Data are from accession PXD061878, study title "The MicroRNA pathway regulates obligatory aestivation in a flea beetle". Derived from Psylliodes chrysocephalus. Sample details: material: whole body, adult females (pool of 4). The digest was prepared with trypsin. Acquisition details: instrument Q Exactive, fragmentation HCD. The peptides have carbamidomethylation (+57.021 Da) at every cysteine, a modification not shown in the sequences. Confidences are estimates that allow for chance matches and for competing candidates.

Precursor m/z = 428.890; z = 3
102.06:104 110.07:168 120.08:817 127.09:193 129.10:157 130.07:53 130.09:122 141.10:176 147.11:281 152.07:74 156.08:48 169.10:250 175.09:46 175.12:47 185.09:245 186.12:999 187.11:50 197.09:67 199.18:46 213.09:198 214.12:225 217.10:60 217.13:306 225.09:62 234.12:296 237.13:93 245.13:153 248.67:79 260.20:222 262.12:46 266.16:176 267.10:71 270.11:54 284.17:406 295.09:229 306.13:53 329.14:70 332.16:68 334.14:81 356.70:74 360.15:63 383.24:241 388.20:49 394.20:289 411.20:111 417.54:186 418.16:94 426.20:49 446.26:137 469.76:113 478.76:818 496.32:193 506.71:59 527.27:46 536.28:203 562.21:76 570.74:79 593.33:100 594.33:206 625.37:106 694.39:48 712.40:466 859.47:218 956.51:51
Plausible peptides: {"NVDPFSELVHK": 0.99}
PTMs: none; Chemical formula: C58H89N15O18; Intensity explained: 68%; Cleavages seen: 9 of 10; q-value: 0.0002; Protein: Pyruvate dehydrogenase E1 component subunit alpha (PSYICH_LOCUS2013, A0A9P0CGI7); Position in protein: 378-388; Residues the ladder does not order: N1-V2
Assignments: 102.06 (imm E), 110.07 (imm H), 120.08 (imm F), 129.10 (y1-H2O), 130.09 (y1-NH3), 147.11 (y1), 185.09 (DP-CO internal), 186.12 (a2), 197.09 (b2-NH3), 213.09 (DP internal), 214.12 (b2), 217.13 (PF-CO internal), 237.13 (VH internal), 245.13 (PF internal), 248.67 (y4 2+), 266.16 (y2-H2O), 284.17 (y2), 329.14 (b3), 332.16 (PFS internal), 356.70 (y6 2+), 360.15 (DPF internal), 383.24 (y3), 426.20 (b4), 469.76 (y8-H2O 2+), 478.76 (y8 2+), 496.32 (y4), 527.27 (y9-H2O 2+), 536.28 (y9 2+), 625.37 (y5), 694.39 (y6-H2O), 712.40 (y6), 859.47 (y7), 956.51 (y8)